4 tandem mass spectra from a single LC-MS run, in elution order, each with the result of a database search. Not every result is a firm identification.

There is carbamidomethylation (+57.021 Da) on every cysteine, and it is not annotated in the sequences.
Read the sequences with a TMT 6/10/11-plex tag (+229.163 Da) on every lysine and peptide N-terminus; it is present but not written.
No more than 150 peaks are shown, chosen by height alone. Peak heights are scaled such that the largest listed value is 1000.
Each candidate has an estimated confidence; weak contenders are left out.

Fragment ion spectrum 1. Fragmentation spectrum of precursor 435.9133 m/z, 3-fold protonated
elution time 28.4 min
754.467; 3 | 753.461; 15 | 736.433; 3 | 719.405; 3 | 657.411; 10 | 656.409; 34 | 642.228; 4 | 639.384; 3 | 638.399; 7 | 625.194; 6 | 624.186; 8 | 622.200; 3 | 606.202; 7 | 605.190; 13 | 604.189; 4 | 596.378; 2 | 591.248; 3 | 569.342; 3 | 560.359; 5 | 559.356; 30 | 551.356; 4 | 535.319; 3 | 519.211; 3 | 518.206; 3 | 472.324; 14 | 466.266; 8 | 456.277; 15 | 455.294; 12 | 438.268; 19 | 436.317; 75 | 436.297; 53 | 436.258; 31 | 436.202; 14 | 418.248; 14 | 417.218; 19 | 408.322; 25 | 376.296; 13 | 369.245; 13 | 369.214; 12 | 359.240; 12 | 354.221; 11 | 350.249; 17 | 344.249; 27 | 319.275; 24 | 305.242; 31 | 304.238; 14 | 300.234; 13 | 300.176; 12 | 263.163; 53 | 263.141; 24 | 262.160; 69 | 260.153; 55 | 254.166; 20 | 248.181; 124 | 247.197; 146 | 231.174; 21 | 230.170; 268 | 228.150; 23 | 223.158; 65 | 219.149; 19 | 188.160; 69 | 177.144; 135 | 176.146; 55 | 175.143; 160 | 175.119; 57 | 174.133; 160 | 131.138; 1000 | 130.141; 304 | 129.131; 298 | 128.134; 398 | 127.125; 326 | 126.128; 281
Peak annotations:
y1 +R 175.119
y3 +AL 359.240
y4 +L 472.324
y5 +S 559.356
y6 +P 656.409
y7 +P 753.461
y6-H2O 638.399
y6-NH3 639.384
b2-H3PO4 455.294
b2-H3PO4^2 228.150
b5-H3PO4 736.433
intact tag 230.170
reporter 126.128
reporter 127.125
reporter 128.134
reporter 129.131
reporter 130.141
reporter 131.138
intact tag 13C 231.174
y5 13C 560.359
y6 13C 657.411
y7 13C 754.467
Top hit: RS[+79.9663]PPSLALR (90%)
Bonds covered: 6 of 8 | From protein: Rho guanine nucleotide exchange factor 11 (ARHGEF11, O15085) | Position in protein: 1412-1420 | Order not fixed by the main ion series: R1-S2, A7-L8

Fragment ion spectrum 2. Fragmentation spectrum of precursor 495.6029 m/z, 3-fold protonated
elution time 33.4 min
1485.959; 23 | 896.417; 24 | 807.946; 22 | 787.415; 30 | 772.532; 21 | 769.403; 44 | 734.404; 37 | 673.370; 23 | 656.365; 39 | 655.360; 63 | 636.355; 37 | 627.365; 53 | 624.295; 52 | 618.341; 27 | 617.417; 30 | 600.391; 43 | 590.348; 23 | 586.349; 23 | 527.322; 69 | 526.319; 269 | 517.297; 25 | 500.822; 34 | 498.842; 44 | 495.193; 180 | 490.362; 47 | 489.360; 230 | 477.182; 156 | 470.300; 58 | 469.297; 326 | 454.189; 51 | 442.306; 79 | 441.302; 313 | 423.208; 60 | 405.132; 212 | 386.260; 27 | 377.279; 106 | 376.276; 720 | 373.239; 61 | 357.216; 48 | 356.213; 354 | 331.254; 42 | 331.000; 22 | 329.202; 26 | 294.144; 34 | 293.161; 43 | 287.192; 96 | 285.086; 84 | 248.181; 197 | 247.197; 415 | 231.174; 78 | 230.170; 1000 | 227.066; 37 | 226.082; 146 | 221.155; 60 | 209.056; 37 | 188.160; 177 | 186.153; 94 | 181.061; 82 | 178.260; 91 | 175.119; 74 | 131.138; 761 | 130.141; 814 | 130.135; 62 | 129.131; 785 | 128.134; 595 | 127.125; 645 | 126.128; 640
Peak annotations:
y1 +K 376.276
y2 +I 489.360
y3 +Q 617.417
b1 +G 287.192
b2 +S[+79.9663] 454.189
b4 +IG 624.295
y3-NH3 600.391
b2-H3PO4 356.213
b3-H3PO4 469.297
b4-H3PO4 526.319
b5-H3PO4 655.360
b6-H3PO4 769.403
intact tag 230.170
reporter 126.128
reporter 127.125
reporter 128.134
reporter 129.131
reporter 130.135
reporter 130.141
reporter 131.138
intact tag 13C 231.174
b2-H3PO4 13C 357.216
y1 13C 377.279
b3-H3PO4 13C 470.300
y2 13C 490.362
b4-H3PO4 13C 527.322
b5-H3PO4 13C 656.365
Top hit: GS[+79.9663]IGENQIK with an M+1 precursor (99%)
Bonds covered: 6 of 8 | From protein: Isoform 4 of Caldesmon (CALD1, Q05682-4) | Position in protein: 201-209 | Order not fixed by the main ion series: I3-G4, E5-N6

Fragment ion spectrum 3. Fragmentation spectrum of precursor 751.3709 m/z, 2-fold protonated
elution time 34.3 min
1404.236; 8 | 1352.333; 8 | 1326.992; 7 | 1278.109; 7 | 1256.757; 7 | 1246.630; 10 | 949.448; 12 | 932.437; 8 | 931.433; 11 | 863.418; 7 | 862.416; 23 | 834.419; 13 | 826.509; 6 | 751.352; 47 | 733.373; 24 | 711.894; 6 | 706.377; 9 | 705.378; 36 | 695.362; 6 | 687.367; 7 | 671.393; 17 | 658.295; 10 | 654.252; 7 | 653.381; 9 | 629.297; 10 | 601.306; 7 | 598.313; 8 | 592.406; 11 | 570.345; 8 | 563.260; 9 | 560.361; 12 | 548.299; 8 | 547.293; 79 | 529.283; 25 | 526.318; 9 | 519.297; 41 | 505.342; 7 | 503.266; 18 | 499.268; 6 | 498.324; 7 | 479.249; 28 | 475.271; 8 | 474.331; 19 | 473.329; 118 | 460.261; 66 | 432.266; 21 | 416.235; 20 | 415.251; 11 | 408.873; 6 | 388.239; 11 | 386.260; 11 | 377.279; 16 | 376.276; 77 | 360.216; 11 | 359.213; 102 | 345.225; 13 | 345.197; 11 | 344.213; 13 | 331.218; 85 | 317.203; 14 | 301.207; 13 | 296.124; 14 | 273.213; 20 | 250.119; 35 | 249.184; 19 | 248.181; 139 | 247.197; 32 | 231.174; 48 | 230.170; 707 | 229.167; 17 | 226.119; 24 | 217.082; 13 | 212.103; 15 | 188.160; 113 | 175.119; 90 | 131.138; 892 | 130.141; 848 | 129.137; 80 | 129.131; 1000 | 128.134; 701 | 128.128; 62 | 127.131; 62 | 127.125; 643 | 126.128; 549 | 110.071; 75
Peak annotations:
y1 +K 376.276
y2 +P 473.329
b1 +E 359.213
b2 +T 460.261
b3 +S 547.293
b4 +W 733.373
b5 +E 862.416
y4-H3PO4 671.393
y7-H2O^2 563.260
b3-H2O 529.283
b6-H3PO4 931.433
a1 331.218
a2 432.266
a3 519.297
a4 705.378
a5 834.419
intact tag 230.170
reporter 126.128
reporter 127.125
reporter 127.131
reporter 128.128
reporter 128.134
reporter 129.131
reporter 129.137
reporter 130.141
reporter 131.138
intact tag 13C 231.174
b1 13C 360.216
y1 13C 377.279
y2 13C 474.331
b3 13C 548.299
a4 13C 706.377
b5 13C 863.418
b6-H3PO4 13C 932.437
Top hit: ETSWES[+79.9663]PK (99%)
Bonds covered: 7 of 7 | From protein: Protein LYRIC (MTDH, Q86UE4) | Position in protein: 563-570 | Order not fixed by the main ion series: none

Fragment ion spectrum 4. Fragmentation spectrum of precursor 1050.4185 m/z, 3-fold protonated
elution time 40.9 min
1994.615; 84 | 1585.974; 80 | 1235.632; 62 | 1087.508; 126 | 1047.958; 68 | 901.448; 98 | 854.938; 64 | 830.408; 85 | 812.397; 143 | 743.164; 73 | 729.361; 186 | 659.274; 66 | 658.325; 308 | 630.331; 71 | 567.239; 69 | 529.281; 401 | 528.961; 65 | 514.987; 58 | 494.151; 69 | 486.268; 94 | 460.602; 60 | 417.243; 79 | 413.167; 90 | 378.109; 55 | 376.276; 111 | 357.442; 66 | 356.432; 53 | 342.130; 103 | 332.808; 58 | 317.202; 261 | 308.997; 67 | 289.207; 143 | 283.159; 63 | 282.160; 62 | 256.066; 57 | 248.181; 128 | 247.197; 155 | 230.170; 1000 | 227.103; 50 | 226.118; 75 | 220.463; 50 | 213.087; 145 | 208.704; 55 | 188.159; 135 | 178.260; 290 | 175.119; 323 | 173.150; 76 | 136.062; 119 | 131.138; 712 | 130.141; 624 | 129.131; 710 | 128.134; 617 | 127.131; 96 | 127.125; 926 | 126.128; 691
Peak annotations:
y1 +R 175.119
y3 +LE 417.243
b1 +S 317.202
b3 +PD 529.281
b4 +E 658.325
b5 +A 729.361
b6 +T 830.408
b7 +A 901.448
b9 +AD 1087.508
y4-H3PO4 486.268
b6-H2O 812.397
a1 289.207
a4 630.331
internal-PDE 342.130
internal-PDEA 413.167
intact tag 230.170
reporter 126.128
reporter 127.125
reporter 127.131
reporter 128.134
reporter 129.131
reporter 130.141
reporter 131.138
Top hit: SPDEATAADQESEDDLS[+79.9663]AS[+79.9663]RTS[+79.9663]LER (20%); SPDEATAADQES[+79.9663]EDDLSAS[+79.9663]RTS[+79.9663]LER (15%); SPDEATAADQES[+79.9663]EDDLS[+79.9663]ASRTS[+79.9663]LER (15%); SPDEATAADQESEDDLSAS[+79.9663]RT[+79.9663]S[+79.9663]LER (10%); another sequence or form (40%)
The site of the modification is ambiguous.

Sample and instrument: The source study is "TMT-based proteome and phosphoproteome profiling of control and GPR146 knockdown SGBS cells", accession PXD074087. In terms of species, the sample is from Homo sapiens. The study asks how the orphan receptor GPR146 shapes protein abundance and phosphorylation signalling in human SGBS preadipocytes. Control and GPR146 knockdown cells (three replicates each) were multiplexed with TMT6plex and analysed as total proteome input and as TiO2-enriched phosphopeptides, each fractionated by high-pH reversed phase. Conditions of this sample: strain: SGBS; material: preadipocyte cells; extract: TiO2-enriched phosphopeptides; multiplexed conditions: control and GPR146 knockdown, 3 replicates each. Peptides were generated by digestion with trypsin. Instrument: Orbitrap Fusion Lumos; fragmentation: HCD.